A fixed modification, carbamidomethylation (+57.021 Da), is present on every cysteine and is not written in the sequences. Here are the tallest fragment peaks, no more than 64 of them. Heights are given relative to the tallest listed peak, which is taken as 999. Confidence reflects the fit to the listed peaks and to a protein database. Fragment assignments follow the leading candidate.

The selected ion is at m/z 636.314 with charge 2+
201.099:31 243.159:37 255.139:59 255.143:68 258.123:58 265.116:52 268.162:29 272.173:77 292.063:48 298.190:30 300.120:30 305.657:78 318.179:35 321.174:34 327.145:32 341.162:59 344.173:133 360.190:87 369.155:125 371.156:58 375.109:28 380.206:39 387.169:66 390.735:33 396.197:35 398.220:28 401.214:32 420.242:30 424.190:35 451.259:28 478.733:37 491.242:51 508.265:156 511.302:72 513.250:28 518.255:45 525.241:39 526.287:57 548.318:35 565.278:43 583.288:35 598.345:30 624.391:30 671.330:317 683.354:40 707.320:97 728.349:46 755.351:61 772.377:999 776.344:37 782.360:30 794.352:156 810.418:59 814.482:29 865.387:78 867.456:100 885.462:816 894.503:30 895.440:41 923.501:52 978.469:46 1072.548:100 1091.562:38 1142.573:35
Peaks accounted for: 258.123 [internal AW], 265.116 [internal TY], 344.173 [y(2)-NH3], 369.155 [b(3)-H2O], 387.169 [b(3)], 491.242 [y(3)-NH3], 508.265 [y(3)], 583.288 [b(5)-H2O], 671.330 [y(4)], 755.351 [y(5)-NH3], 772.377 [y(5)], 867.456 [y(6)-H2O], 885.462 [y(6)], 1142.573 [y(8)]
Putative peptide: EAWLTYFWR (99%)
Modified residues: none
Elemental formula: C64H82N14O14
Theoretical neutral mass: 1270.6135 Da
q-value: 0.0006
Neutral mass: 1270.613 Da
Residues the ladder does not order: A2-W3, F7-R9

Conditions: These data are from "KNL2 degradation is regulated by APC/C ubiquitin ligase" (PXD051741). Species of origin: Arabidopsis thaliana. The sample: extract: IgG bead affinity purification, in-gel tryptic digest. enzyme=trypsin. Data acquired on maXis.